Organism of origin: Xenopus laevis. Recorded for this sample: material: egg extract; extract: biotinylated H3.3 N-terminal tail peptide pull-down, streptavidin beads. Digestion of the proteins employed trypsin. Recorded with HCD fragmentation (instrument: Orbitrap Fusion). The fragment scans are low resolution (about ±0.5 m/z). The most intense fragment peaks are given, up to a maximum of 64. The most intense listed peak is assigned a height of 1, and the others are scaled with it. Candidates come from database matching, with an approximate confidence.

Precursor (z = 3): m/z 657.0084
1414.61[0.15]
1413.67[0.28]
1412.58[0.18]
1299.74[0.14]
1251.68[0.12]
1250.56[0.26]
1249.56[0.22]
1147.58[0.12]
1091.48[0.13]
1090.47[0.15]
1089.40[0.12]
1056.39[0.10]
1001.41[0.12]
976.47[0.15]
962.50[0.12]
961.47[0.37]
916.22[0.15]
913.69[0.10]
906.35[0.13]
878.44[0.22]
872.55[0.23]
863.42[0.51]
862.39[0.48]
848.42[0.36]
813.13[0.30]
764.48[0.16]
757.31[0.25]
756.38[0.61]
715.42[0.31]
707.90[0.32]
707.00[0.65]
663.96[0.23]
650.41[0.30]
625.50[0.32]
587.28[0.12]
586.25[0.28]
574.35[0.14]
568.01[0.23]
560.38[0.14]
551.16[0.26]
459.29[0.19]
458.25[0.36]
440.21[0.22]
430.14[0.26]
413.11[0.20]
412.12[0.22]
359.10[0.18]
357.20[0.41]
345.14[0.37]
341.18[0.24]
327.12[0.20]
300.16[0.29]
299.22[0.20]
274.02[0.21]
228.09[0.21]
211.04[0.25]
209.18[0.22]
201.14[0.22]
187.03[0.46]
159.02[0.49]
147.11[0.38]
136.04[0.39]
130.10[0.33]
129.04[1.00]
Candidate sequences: {"ASGEIVYCGQVFEKTPLK": "secure"}
Backbone bonds with an ion: 11 of 17 | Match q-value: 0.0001 | Residues whose order the peaks leave open: A1-S2, G3-E4, I5-V6, C8-Q10, P16-L17
Annotated peaks:
y1-H2O 129.04
y12++ 707.00
y13++ or b14++ 756.38
b2 159.02
y7 862.39
y3 357.20
immonium Y 136.04
y1 147.11
b4 345.14
y8 961.47
y4 458.25
y11++ 625.50
y6 715.42
y14++ 813.13
y5 586.25
b5-H2O or y4-H2O 440.21
y11 1249.56
b4-H2O 327.12
y12 1412.58
b11-NH3 1090.47
b11-NH3 iso1 1091.48
y16++ 906.35
y5 iso1 587.28
y8 iso1 962.50